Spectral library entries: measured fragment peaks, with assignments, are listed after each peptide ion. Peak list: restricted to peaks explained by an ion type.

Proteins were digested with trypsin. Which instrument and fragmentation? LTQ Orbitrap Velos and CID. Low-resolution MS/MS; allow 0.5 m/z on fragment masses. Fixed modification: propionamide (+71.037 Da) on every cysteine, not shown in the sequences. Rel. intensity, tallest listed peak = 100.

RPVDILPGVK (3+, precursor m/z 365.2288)
347.6,100 b(6)++
400.3,66 y(4)
581.4,28 b(5)
200.6,20 y(4)++
420.8,15 y(8)++
513.4,15 y(5)
468.3,12 b(4)
291.1,11 b(5)++
694.5,10 b(6)
313.7,7 y(6)++
254.1,6 b(2)
257.2,5 y(5)++
234.6,4 b(4)++
353.2,3 b(3)
626.5,3 y(6)
401.3,3 y(4) 13C
303.2,3 y(3)
695.5,1 b(6) 13C
Conf.: 0.99

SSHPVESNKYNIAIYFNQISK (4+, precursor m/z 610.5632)
771.1,100 b(14)++
714.5,94 b(13)++
736.4,51 y(6)
679.0,37 b(12)++
852.7,26 b(15)++
899.5,24 y(7)
476.7,21 b(13)+++
450.4,20 y(7)++
765.4,18 b(20)+++
589.4,17 y(5)
568.8,15 b(15)+++
507.0,13 y(8)++
514.4,11 b(14)+++
1012.6,10 y(8)
622.5,10 b(11)++
900.5,10 y(7) 13C
1047.3,8 b(18)++
590.3,5 y(5) 13C
1013.6,5 y(8) 13C
234.2,2 y(2)
Conf.: 0.99

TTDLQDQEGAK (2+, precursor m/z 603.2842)
594.5,100 p-H2O++
1003.5,75 y(9)
775.4,73 y(7)
647.3,60 y(6)
888.5,26 y(8)
1004.5,24 y(9) 13C
318.1,19 b(3)
431.2,18 b(4)
502.4,17 y(9)++
776.4,17 y(7) 13C
559.3,17 b(5)
532.3,16 y(5)
648.4,14 y(6) 13C
403.2,11 a(4)
552.9,11 y(10)++
674.3,10 b(6)
203.0,10 b(2)
541.4,9 b(5)-H2O
1059.5,8 b(10)
404.2,8 y(4)
889.6,8 y(8) 13C
275.2,8 y(3)
300.1,7 b(3)-H2O
931.4,7 b(8)
758.4,5 y(7)-NH3
533.5,5 y(5) 13C
413.2,4 b(4)-H2O
1042.5,4 b(10)-NH3
913.5,4 b(8)-H2O
656.3,4 b(6)-H2O
560.2,4 b(5) 13C
757.4,4 y(7)-H2O
1041.6,4 b(10)-H2O
432.3,3 b(4) 13C
Conf.: 0.99